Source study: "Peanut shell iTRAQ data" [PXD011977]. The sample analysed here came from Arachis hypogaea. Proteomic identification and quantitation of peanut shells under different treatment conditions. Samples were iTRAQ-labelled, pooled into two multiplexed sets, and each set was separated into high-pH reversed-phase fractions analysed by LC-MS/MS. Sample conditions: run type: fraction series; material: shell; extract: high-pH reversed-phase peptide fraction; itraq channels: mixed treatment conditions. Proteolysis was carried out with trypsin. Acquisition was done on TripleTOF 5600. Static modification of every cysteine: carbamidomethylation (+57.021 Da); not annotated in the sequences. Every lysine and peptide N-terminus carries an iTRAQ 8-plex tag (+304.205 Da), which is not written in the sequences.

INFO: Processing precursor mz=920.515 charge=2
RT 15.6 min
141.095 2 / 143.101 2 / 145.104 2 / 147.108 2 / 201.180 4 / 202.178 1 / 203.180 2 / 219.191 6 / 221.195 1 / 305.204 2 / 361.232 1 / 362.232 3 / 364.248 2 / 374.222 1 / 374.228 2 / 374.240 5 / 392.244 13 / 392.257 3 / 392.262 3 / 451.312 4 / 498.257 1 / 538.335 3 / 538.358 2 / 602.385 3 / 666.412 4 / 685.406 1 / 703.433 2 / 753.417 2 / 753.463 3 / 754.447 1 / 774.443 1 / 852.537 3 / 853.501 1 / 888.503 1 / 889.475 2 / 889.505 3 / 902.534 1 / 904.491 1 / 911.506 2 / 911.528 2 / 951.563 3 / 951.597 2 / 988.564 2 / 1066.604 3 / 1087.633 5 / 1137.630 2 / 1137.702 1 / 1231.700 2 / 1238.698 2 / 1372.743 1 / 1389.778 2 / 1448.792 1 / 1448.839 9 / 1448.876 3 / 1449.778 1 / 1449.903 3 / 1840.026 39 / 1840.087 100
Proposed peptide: SPITADVVSGASK [99%]
PTMs: only the fixed ones; Molecular formula: C66[13C]14H138N20[15N]2O26; Theoretical neutral mass: 1839.0563 Da; Matched intensity: 24%; Neutral mass: 1839.015 Da; Residues whose order the peaks leave open: P2-I3
Interpreted peaks:
mz,ion
392.244,b1
1448.839,y12
1087.633,b8
666.412,y4
451.312,y1
951.563,y7
602.385,b3
1066.604,y8
889.505,b6
911.528,p-18^2
988.564,b7
703.433,b4
1238.698,y10
1231.700,b10
1137.630,y9
1389.778,b12
364.248,a1
538.358,y2
685.406,b4-18
498.257,int PITAD